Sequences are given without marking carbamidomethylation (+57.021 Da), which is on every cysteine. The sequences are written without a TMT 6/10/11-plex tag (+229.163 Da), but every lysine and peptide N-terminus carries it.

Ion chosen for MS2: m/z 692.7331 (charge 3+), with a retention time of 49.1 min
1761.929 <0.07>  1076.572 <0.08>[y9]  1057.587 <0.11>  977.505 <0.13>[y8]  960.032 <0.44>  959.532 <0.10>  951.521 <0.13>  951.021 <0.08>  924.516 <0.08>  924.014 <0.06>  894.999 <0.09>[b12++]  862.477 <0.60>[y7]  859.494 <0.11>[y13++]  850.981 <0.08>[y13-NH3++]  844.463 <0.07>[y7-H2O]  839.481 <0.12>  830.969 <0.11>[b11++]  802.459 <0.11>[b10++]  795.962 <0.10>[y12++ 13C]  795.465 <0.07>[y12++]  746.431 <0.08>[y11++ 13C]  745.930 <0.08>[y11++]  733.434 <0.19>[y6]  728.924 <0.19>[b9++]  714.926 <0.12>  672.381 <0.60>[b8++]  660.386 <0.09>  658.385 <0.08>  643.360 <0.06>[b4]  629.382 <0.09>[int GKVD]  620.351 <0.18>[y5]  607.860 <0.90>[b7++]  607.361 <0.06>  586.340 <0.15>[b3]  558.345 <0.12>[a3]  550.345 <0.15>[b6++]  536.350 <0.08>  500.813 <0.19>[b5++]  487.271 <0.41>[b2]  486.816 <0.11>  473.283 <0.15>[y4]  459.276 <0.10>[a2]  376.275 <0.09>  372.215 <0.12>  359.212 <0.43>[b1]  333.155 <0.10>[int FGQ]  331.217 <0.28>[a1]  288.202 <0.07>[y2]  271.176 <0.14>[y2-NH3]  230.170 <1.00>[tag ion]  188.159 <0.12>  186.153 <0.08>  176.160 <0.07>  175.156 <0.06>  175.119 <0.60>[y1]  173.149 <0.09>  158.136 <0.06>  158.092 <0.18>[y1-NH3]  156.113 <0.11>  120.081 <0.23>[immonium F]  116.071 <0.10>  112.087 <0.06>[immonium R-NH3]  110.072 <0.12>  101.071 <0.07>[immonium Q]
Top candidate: EQVGKVDEIFGQLR
Estimated probability: 99%
PTMs: only the fixed ones
Molecular formula: C87[13C]8H156N22[15N]2O27
Monoisotopic mass: 2075.1781 Da
Explained intensity: 75%
Backbone bonds with an ion: 13 of 13
Protein: H/ACA ribonucleoprotein complex subunit 1 (Gar1, Q9CY66)
Organism: Mus musculus
Measured neutral mass: 2075.177 Da
Order not fixed by the main ion series: none

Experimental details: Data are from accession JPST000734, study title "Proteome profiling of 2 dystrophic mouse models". Sampled organism(s): Mus musculus. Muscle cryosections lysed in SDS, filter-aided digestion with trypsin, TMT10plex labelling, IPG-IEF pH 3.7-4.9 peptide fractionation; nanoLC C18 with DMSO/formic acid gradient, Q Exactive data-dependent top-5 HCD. Recorded for this sample: strain: C57BL/6 background; material: tibialis anterior muscle; health: mixed: healthy and Duchenne muscular dystrophy models; multiplexed genotypes: wild type, mdx, mdx52 (3 mice each); fraction: IEF fraction 57. The proteins had been digested by trypsin. MS2 spectra: HCD, acquired on Q Exactive.